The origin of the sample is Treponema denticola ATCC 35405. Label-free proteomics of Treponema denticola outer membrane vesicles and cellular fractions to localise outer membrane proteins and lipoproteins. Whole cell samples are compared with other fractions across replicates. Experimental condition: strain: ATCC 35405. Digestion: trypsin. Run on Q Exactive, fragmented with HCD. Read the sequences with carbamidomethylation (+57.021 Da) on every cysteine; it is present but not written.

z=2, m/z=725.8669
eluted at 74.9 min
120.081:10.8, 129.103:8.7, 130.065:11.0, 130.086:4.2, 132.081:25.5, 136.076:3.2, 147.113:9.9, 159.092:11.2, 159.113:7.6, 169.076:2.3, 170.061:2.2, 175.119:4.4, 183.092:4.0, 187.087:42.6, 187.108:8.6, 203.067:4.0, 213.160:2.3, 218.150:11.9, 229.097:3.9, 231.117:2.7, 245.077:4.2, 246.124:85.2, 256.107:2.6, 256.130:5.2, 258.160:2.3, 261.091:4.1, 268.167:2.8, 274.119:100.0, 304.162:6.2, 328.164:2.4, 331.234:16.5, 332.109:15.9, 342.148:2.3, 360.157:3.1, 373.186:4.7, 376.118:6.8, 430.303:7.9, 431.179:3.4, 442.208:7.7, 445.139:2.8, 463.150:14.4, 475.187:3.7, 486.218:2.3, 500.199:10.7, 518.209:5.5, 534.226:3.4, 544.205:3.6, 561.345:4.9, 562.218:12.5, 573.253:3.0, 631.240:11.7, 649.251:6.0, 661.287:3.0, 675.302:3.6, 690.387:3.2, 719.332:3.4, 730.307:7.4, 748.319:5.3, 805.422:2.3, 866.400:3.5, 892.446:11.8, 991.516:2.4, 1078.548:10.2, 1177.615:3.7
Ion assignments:
- y1+, 147.11
- y2+, 218.15
- y3+, 331.23
- y4+, 430.30
- y5+, 561.35
- y6+, 690.39
- y8+, 892.45
- y9+, 991.52
- y10+, 1078.55
- y11+, 1177.62
- b2+, 274.12
- b3+, 373.19
- y1-H2O+, 129.10
- y1-NH3+, 130.09
- b2-H2O+, 256.11
- b4-H2O+, 442.21
- a2+, 246.12
- internal VS-CO, 159.11
- internal VS, 187.11
- internal SD, 203.07
- internal VL, 213.16
- internal MV, 231.12
- internal DE, 245.08
- internal EM, 261.09
- internal SDE, 332.11
- internal EMV-H2O, 342.15
- internal EMV, 360.16
- internal DEM, 376.12
- internal VSDE, 431.18
- internal SDEM, 463.15
- internal DEMV, 475.19
- Imm-W, 159.09
Rank 1: SWVSVSDEMVLAK
ID confidence: very high, 99%
Modified residues: none; Elemental formula: C64H103N15O21S; Monoisotopic mass: 1449.7174 Da; Error: +1.3 ppm; Cleavages seen: 10 of 12; Protein: Iron compound ABC transporter, periplasmic iron compound-binding protein, putative (TDE_2234, Q73KI4); Order taken from the database: S1-W2, S6-D7